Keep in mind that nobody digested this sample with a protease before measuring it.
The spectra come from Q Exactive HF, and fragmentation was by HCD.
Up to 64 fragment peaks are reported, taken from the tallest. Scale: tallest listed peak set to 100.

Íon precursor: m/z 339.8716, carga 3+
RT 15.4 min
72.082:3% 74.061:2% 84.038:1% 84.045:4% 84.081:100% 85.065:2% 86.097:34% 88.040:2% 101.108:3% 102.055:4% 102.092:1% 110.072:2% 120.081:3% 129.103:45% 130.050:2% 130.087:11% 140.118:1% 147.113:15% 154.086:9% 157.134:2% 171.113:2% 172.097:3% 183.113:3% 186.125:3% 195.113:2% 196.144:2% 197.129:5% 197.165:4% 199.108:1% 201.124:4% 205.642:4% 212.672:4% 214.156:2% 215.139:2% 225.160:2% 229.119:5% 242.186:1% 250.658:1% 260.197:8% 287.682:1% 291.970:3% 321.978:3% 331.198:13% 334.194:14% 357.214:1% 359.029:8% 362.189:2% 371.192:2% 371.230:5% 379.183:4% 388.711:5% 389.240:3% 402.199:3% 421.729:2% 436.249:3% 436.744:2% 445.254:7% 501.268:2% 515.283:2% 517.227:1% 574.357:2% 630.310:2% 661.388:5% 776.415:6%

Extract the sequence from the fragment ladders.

The precursor at m/z 339.8716, charge 3+, has a neutral mass of 1016.593 Da.

Beginning at water plus a proton (19.018), read the y ions from the C-terminus:
y1 147.113: +128.095 = K
y2 260.197: +113.084 = L/I
y3 389.240: +129.043 = E
y5 574.357: +185.117 = a gap consistent with G + K
y6 661.388: +87.031 = S
y7 776.415: +115.027 = D
Step from the last y ion to MH+: 241.19 = a gap consistent with K + L/I

The b ions, taken from the N-terminus, build up from a proton (1.007):
b2 242.186: +241.179 = a gap consistent with K + L/I
b3 357.214: +115.028 = D
b5 501.268: +144.054 = a gap consistent with G + S

Across the two ladders, b 501.268 to the complement of y 574.357: 57.02 = G
Across the two ladders, b 501.268 to the complement of y 389.240: 128.10 = K

So far the sequence reads [241.179 Da]DSGKELK, with masses in place of the unread parts. L stands for leucine or isoleucine, which have the same mass.

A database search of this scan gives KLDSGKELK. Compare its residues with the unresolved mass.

KL accounts for the 241.179 gap (calc. 241.179).
Peptide mass: 1016.587 Da (calculated).

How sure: 99%
Assignments:
84.081  immonium K-NH3
129.103  y1-H2O
86.097  immonium L/I
147.113  y1
334.194  p-NH3(3+)
331.198  y6(2+)
130.087  y1-NH3
260.197  y2
445.254  y8(2+)
776.415  y7
661.388  y6
371.230  y3-H2O
388.711  y7(2+)
102.055  immonium E
84.045  immonium E-H2O
389.240  y3
436.249  b8(2+)
101.108  a1
402.199  internal SGKE
574.357  y5
371.192  b7-NH3(2+)
501.268  b5
74.061  y1(2+)
436.744  y8-NH3(2+)
225.160  b2-NH3
88.040  immonium D
242.186  b2
357.214  b3
250.658  y4-NH3(2+)
287.682  y5(2+)